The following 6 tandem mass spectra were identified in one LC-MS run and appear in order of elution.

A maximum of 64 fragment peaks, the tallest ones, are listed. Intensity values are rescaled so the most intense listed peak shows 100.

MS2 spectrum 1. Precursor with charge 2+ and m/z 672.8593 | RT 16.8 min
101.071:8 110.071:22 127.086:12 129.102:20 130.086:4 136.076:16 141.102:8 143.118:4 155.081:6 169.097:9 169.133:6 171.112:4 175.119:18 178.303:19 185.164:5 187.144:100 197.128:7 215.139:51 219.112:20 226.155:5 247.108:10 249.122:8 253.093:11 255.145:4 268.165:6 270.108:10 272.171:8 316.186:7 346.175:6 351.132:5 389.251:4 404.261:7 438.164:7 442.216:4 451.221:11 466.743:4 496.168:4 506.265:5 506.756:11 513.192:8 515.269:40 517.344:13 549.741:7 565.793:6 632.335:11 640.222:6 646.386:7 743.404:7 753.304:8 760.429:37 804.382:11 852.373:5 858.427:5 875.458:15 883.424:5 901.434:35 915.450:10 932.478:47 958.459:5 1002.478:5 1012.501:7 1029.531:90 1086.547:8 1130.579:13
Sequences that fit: {"TLTPGDNEITRK": 0.99}
PTMs: none
Theoretical neutral mass: 1343.7045 Da
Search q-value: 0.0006
Observed mass: 1343.704 Da
Fragment matches: 404.261: y(3), 517.344: y(4), 646.386: y(5), 760.429: y(6), 875.458: y(7), 932.478: y(8), 466.743: y(8) 2+, 1029.531: y(9), 515.269: y(9) 2+, 1130.579: y(10), 565.793: y(10) 2+, 215.139: b(2), 316.186: b(3), 129.102: y(1)-H2O, 130.086: y(1)-NH3, 743.404: y(6)-NH3, 858.427: y(7)-NH3, 915.450: y(8)-NH3, 1012.501: y(9)-NH3, 506.265: y(9)-H2O 2+, 506.756: y(9)-NH3 2+, 197.128: b(2)-H2O, 187.144: a(2), 127.086: PG-CO internal, 155.081: PG internal, 270.108: PGD internal, 513.192: PGDNE internal

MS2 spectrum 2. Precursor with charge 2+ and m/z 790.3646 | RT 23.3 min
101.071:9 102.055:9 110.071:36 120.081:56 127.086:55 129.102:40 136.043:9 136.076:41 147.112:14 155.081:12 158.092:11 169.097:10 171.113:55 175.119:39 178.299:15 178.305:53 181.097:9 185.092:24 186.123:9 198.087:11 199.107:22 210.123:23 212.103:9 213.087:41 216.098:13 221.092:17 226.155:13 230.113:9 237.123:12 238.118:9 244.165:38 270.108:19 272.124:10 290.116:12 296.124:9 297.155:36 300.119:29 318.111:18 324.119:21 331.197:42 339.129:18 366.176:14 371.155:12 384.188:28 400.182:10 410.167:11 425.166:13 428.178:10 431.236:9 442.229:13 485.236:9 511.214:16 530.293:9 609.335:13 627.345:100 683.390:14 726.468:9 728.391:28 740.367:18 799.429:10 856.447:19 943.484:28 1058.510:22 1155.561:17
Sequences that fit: {"[-17.0265]-QDPTPDSGATPAQSPK": 0.99}
PTMs: cyclisation to pyroglutamate on the N-terminus
Theoretical neutral mass: 1578.7162 Da
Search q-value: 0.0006
Observed mass: 1578.715 Da
Fragment matches: 147.112: y(1), 244.165: y(2), 331.197: y(3), 530.293: y(5), 627.345: y(6), 728.391: y(7), 799.429: y(8), 856.447: y(9), 943.484: y(10), 1058.510: y(11), 1155.561: y(12), 324.119: b(3), 425.166: b(4), 129.102: y(1)-H2O, 226.155: y(2)-H2O, 442.229: y(4)-NH3, 609.335: y(6)-H2O, 296.124: a(3), 198.087: SGA-H2O internal, 212.103: GAT-H2O internal, 216.098: SGA internal, 230.113: GAT internal, 297.155: PAQ internal, 300.119: PDS internal, 384.188: PAQS internal, 428.178: PDSGA internal, 101.071: Q immonium

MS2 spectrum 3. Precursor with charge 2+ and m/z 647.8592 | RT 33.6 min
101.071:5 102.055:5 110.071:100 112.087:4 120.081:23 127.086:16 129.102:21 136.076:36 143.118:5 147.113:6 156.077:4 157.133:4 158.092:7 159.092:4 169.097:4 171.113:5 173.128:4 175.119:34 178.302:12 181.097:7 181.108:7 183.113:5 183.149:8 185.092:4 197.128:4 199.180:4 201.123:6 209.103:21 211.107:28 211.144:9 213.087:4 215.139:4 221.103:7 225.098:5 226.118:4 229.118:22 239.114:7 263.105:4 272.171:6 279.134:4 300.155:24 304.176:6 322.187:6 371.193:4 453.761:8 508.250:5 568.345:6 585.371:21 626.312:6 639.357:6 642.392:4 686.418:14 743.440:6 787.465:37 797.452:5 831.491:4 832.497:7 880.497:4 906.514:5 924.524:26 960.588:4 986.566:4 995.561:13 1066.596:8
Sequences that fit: {"[+42.0106]-SVAAHTTPLLSR": 0.99}
PTMs: acetylation on the N-terminus
Theoretical neutral mass: 1293.7041 Da
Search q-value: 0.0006
Observed mass: 1293.704 Da
Fragment matches: 175.119: y(1), 585.371: y(5), 686.418: y(6), 787.465: y(7), 924.524: y(8), 995.561: y(9), 1066.596: y(10), 229.118: b(2), 300.155: b(3), 371.193: b(4), 508.250: b(5), 158.092: y(1)-NH3, 568.345: y(5)-NH3, 906.514: y(8)-H2O, 453.761: y(8)-H2O 2+, 211.107: b(2)-H2O, 102.055: a(1), 201.123: a(2), 143.118: VA-CO internal, 171.113: VA internal, 181.108: AH-CO internal, 183.149: PL-CO internal, 209.103: AH internal, 211.144: PL internal, 221.103: HT-H2O internal, 239.114: HT internal, 110.071: H immonium, 112.087: R-NH3 immonium

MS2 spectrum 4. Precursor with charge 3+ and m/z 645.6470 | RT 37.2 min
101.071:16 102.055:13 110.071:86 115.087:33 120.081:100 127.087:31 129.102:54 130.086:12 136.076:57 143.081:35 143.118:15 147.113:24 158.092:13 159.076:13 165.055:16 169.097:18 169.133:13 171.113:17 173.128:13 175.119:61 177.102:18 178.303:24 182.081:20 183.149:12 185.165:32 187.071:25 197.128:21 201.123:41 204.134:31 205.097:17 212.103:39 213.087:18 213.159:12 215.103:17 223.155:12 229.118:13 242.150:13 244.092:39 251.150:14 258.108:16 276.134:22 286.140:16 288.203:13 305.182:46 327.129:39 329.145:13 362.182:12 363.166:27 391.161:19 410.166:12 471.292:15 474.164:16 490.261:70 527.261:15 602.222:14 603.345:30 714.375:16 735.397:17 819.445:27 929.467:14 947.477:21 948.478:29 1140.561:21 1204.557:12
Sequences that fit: {"AAVDAGFVPNDM[+15.9949]QIGQTGK": 0.90}
PTMs: oxidation on M12
Theoretical neutral mass: 1933.9204 Da
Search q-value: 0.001
Observed mass: 1933.919 Da
Fragment matches: 147.113: y(1), 204.134: y(2), 305.182: y(3), 490.261: y(5), 603.345: y(6), 1204.557: y(11), 143.081: b(2), 242.150: b(3), 129.102: y(1)-H2O, 130.086: y(1)-NH3, 714.375: y(7)-NH3, 929.467: y(9)-CH4SO, 1140.561: y(11)-CH4SO, 115.087: a(2), 244.092: DAG internal, 276.134: AGF internal, 286.140: AVD internal, 327.129: PND internal, 391.161: DAGF internal, 474.164: PNDM[+15.9949] internal, 602.222: PNDM[+15.9949]Q internal, 101.071: Q immonium, 120.081: F immonium

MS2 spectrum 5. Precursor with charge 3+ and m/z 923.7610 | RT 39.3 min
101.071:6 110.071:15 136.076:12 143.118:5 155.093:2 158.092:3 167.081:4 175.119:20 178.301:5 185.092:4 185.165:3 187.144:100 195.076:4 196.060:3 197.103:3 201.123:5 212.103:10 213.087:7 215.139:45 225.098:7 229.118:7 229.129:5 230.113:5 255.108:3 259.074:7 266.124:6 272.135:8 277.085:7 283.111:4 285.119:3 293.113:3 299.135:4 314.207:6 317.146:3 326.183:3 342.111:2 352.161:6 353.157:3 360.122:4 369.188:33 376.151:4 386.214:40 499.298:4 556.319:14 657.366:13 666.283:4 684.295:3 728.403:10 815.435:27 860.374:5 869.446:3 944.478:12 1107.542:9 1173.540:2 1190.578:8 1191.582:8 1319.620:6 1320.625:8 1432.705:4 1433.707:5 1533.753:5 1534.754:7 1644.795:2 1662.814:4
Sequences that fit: {"TLVEM[+15.9949]TESHQTLEM[+15.9949]YESATGIPNR": 0.90}
PTMs: oxidation on M5 and oxidation on M14
Theoretical neutral mass: 2768.2633 Da
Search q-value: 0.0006
Observed mass: 2768.261 Da
Fragment matches: 175.119: y(1), 386.214: y(3), 499.298: y(4), 556.319: y(5), 657.366: y(6), 728.403: y(7), 815.435: y(8), 944.478: y(9), 1107.542: y(10), 215.139: b(2), 314.207: b(3), 158.092: y(1)-NH3, 272.135: y(2)-NH3, 369.188: y(3)-NH3, 1190.578: y(11)-CH4SO, 1319.620: y(12)-CH4SO, 1432.705: y(13)-CH4SO, 1533.753: y(14)-CH4SO, 187.144: a(2), 197.103: SH-CO internal, 201.123: VE-CO internal, 212.103: PN internal, 225.098: SH internal, 229.118: VE internal, 230.113: QT internal, 259.074: EM[+15.9949]-H2O internal, 266.124: HQ internal, 277.085: EM[+15.9949] internal, 293.113: YE internal, 317.146: SATG internal, 353.157: SHQ internal, 376.151: VEM[+15.9949] internal, 101.071: Q immonium, 110.071: H immonium, 136.076: Y immonium, 1191.582: y(11)-CH4SO isotope, 1320.625: y(12)-CH4SO isotope, 1433.707: y(13)-CH4SO isotope, 1534.754: y(14)-CH4SO isotope

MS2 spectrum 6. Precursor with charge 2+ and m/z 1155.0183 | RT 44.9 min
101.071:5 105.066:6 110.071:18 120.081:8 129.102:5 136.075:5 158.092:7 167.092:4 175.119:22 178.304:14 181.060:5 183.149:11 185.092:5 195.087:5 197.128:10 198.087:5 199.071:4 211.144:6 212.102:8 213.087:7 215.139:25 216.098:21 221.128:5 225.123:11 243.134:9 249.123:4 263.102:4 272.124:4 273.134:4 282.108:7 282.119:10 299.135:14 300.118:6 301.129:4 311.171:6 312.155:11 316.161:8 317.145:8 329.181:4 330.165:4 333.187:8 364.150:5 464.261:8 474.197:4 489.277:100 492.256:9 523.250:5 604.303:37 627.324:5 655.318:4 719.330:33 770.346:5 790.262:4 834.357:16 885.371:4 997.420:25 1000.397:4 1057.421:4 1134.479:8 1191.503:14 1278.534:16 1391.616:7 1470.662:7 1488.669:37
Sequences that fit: {"ELSQTFDPLSGHYDDDGVSAR": 0.99}
PTMs: none
Theoretical neutral mass: 2308.0244 Da
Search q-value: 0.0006
Observed mass: 2308.022 Da
Fragment matches: 175.119: y(1), 333.187: y(3), 489.277: y(5), 604.303: y(6), 719.330: y(7), 834.357: y(8), 997.420: y(9), 1134.479: y(10), 1191.503: y(11), 1278.534: y(12), 1391.616: y(13), 1488.669: y(14), 243.134: b(2), 330.165: b(3), 158.092: y(1)-NH3, 316.161: y(3)-NH3, 1470.662: y(14)-H2O, 225.123: b(2)-H2O, 312.155: b(3)-H2O, 215.139: a(2), 167.092: GH-CO internal, 183.149: PL-CO internal, 185.092: DP-CO internal, 195.087: GH internal, 198.087: SQ-H2O internal, 211.144: PL internal, 213.087: DP internal, 216.098: SQ internal, 221.128: TF-CO internal, 249.123: TF internal, 263.102: FD internal, 272.124: DGV internal, 273.134: HY-CO internal, 282.119: SGH internal, 299.135: SQT-H2O internal, 301.129: HY internal, 311.171: LSQ-H2O internal, 317.145: SQT internal, 329.181: LSQ internal, 364.150: TFD internal, 492.256: PLSGH internal, 655.318: PLSGHY internal, 101.071: Q immonium, 110.071: H immonium, 120.081: F immonium, 136.075: Y immonium

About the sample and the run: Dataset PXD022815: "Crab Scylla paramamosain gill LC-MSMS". Sample species: Scylla paramamosain. Protein digestion was performed with trypsin. Fragmentation was carried out by HCD, with Orbitrap Fusion Lumos as the instrument.